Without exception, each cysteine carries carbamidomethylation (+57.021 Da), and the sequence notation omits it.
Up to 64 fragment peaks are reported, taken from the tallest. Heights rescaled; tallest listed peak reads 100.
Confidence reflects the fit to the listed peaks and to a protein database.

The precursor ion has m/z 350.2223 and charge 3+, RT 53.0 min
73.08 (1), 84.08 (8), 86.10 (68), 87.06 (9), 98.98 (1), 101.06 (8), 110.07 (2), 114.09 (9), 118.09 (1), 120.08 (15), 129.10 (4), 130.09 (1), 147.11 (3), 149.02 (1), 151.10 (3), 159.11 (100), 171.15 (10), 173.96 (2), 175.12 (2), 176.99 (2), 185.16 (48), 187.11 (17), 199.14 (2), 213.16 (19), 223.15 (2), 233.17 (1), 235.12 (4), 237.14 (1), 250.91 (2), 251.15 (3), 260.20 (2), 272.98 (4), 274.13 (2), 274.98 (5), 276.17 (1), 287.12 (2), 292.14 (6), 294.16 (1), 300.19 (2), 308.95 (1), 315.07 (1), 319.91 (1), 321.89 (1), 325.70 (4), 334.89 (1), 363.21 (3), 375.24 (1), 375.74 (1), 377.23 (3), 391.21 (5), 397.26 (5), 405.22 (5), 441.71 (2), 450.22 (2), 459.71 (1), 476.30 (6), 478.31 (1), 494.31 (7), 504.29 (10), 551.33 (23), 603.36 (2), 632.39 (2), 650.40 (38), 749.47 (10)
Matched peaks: 147.11 y1 +K, 260.20 y2 +L, 397.26 y3 +H, 494.31 y4 +P, 551.33 y5 +G, 276.17 y5^2, 650.40 y6 +V, 325.70 y6^2, 749.47 y7 +V, 375.24 y7^2, 187.11 b2 +SV, 300.19 b3 +I, 129.10 y1-18, 130.09 y1-17, 476.30 y4-18, 159.11 a2, 171.15 int(VV-28), 185.16 int(VI-28), 199.14 int(VV), 213.16 int(VI), 223.15 int(HL-28), 235.12 int(PH), 251.15 int(HL), 292.14 int(GPH), 391.21 int(VGPH), 405.22 int(GPHL), 84.08 imm. K-17, 86.10 imm. L/I, 110.07 imm. H
Match: SVIVVGPHLK
Assignment confidence: very high
Chemical formula: C49H85N13O12
Cleavages seen: 8 of 9
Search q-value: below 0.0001
Species: Bacillus atrophaeus
Neutral mass: 1047.645 Da
Order not fixed by the main ion series: S1-V2

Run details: Organism(s): Bacillus atrophaeus ATCC 9372. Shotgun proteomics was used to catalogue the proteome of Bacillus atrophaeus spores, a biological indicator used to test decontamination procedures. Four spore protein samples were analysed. Recorded for this sample: strain: ATCC 9372; material: spores; extract: SDS-PAGE single band, trypsin digest. The digestion used trypsin. Acquired on Q Exactive HF.